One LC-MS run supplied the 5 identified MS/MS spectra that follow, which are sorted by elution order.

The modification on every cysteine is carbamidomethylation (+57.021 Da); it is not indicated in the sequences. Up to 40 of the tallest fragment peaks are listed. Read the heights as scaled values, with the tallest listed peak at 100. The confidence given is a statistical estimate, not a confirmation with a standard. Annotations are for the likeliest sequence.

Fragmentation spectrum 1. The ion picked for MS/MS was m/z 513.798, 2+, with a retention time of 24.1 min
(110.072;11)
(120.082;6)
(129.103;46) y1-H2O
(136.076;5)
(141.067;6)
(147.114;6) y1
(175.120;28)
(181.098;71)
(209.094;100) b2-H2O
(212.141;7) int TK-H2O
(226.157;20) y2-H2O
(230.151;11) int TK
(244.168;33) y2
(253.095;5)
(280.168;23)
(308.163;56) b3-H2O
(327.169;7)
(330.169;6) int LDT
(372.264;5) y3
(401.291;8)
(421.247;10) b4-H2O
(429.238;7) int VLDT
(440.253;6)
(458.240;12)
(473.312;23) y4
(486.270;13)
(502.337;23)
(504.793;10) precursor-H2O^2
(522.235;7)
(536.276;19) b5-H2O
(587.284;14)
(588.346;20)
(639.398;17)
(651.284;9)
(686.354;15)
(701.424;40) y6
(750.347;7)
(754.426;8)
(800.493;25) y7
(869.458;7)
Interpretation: [Acetyl]-SPVLDTKPK (0.99)
Elemental formula: C46H79N11O15; Order not fixed by the main ion series: S1-P2, L4-D5

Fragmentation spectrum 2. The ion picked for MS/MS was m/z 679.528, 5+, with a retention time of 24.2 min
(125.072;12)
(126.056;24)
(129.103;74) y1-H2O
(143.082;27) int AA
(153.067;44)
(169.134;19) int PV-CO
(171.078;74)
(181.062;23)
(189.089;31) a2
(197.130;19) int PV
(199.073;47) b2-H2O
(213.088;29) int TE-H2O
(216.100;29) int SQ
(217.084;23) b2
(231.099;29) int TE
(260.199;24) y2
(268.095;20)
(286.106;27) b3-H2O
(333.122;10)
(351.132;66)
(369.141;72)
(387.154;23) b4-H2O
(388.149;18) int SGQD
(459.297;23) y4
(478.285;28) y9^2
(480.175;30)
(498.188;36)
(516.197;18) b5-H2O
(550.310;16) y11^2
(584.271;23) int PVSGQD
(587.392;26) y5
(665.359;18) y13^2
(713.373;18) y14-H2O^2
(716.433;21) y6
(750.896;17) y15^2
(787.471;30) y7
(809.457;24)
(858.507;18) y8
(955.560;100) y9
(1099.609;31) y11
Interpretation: ESSTESSQSAKPVSGQDTSGNTEGSPAAEKAQLK (0.90)
Elemental formula: C136H225N41O60; Order not fixed by the main ion series: E1-S2, S3-S19, G20-N21, T22-E23, G24-S25, A31-Q32, L33-K34

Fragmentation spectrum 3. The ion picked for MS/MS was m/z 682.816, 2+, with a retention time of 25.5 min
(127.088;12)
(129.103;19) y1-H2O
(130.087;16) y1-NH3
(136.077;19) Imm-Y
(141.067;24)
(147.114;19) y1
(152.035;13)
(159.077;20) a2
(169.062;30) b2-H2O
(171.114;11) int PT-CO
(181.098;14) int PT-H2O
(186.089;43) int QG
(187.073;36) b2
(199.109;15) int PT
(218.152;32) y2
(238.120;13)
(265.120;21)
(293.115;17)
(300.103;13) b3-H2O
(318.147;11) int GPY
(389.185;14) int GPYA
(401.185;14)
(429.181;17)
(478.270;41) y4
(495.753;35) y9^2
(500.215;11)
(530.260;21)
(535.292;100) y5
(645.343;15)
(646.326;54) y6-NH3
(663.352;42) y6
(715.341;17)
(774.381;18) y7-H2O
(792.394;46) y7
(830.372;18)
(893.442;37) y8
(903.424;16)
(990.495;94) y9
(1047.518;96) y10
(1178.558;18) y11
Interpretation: GQ[Deamidated]MGPTEQGPYAK (0.90); alternatively GQMGPTEQGPYAK picked at isotope +1 (0.05)
Deamidation and a 13C precursor both add about 1 Da.
Elemental formula: C58H89N15O21S; Order not fixed by the main ion series: G1-Q2, P10-Y11

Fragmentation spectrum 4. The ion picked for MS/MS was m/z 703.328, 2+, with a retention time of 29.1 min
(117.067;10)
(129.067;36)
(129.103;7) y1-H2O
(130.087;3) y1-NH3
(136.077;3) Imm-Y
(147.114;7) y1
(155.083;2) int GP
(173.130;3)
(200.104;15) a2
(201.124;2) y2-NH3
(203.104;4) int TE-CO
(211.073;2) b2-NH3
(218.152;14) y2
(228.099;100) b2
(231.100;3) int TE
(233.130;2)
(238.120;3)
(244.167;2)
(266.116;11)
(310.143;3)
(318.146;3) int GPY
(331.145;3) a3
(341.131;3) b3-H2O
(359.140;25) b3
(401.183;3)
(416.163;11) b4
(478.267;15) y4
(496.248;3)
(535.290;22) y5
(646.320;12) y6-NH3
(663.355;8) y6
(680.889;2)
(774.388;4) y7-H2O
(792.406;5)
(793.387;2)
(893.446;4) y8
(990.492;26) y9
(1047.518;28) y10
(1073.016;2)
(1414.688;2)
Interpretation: [Acetyl]-GQMGPTEQGPYAK (0.99)
Elemental formula: C60H92N16O21S; Order not fixed by the main ion series: G1-Q2, T6-E7, P10-Y11

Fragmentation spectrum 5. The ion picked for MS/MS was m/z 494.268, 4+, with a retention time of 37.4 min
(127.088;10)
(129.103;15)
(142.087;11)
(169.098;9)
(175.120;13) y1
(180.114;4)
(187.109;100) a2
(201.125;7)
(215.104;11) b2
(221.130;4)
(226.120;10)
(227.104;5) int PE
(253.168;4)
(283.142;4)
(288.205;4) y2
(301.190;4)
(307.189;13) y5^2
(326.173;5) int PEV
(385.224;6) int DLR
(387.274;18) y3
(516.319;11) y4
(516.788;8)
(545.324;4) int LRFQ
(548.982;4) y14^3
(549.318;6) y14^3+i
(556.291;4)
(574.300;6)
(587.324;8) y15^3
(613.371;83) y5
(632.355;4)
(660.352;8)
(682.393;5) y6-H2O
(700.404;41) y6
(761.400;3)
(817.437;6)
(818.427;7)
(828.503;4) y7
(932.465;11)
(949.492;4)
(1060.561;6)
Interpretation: DVDLRFQTGNKSPEVLR (0.99)
Elemental formula: C85H140N26O28; Order not fixed by the main ion series: D1-V2, L4-N10

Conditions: Taxonomy: Homo sapiens. Digestion protease: trypsin. Peptides were fragmented with HCD.